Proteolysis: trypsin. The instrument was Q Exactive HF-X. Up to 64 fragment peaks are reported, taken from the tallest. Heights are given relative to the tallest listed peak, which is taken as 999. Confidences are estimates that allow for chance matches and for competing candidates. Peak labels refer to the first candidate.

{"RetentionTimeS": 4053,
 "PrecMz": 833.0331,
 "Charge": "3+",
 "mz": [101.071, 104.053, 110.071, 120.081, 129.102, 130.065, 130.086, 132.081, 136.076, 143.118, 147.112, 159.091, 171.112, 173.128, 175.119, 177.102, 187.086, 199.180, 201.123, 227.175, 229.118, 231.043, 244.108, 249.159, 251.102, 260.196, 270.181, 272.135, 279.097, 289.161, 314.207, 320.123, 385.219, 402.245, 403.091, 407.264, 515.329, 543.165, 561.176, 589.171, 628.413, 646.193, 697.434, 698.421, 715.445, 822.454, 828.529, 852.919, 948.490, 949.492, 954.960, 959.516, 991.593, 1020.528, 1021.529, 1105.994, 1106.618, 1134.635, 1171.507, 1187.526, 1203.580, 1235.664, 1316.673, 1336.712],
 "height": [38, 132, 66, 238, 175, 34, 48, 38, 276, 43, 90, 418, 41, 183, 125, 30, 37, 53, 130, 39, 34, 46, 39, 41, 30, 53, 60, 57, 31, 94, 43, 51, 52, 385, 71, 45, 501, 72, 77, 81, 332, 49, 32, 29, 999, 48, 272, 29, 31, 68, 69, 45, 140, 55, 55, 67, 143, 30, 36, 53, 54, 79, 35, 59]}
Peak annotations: 159.09 = immonium W, 120.08 = immonium F, 129.10 = y_1-H2O+, 104.05 = immonium M, 147.11 = y_1+, 589.17 = b_5+, 561.18 = a_5+, 403.09 = b_4+, 954.96 = y_17++, 110.07 = immonium H, 1203.58 = y_10+, 260.20 = y_2+, 320.12 = int(GFD), 646.19 = b_6+, 822.45 = y_7+, 130.09 = y_1-NH3+, 231.04 = b_2+, 407.26 = y_3+, 959.52 = y_8+, 1316.67 = y_11+, 852.92 = y_15++
Call: C[Pyro-carbamidomethyl]SDGWGFDATTLDEHGNMLFLK (more likely than not)
Observed mass: 2496.077 Da